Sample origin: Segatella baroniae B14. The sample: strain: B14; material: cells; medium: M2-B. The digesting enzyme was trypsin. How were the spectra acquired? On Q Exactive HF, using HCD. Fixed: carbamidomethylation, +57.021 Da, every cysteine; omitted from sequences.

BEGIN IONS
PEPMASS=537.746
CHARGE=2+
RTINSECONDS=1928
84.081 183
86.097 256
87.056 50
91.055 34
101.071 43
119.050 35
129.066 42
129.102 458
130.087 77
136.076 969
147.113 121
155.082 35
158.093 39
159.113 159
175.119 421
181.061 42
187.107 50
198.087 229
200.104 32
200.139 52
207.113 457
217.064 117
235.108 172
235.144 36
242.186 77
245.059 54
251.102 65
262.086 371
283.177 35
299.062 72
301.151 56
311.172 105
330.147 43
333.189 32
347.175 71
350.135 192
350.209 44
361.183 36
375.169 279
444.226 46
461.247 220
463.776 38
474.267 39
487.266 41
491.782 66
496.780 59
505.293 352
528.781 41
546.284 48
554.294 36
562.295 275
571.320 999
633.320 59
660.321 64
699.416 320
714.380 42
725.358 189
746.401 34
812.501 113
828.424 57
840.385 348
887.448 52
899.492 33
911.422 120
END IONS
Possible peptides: {"YADYTGASAR": "99%"}
Modified residues: none
Theoretical neutral mass: 1073.4778 Da
Explained intensity: 37%
From protein: RagB/SusD domain protein (PBR_1733, D8DW12)
Residues: 29-38
Taxon: Segatella baroniae
Cleavage: one end was not made by the enzyme
Fragment ions: 136.08 imm(Y) | 158.09 y1-NH3 | 175.12 y1 | 207.11 a2 | 235.11 b2 | 333.19 y3 | 350.14 b3 | 461.25 y5 | 562.30 y6 | 725.36 y7 | 840.39 y8 | 911.42 y9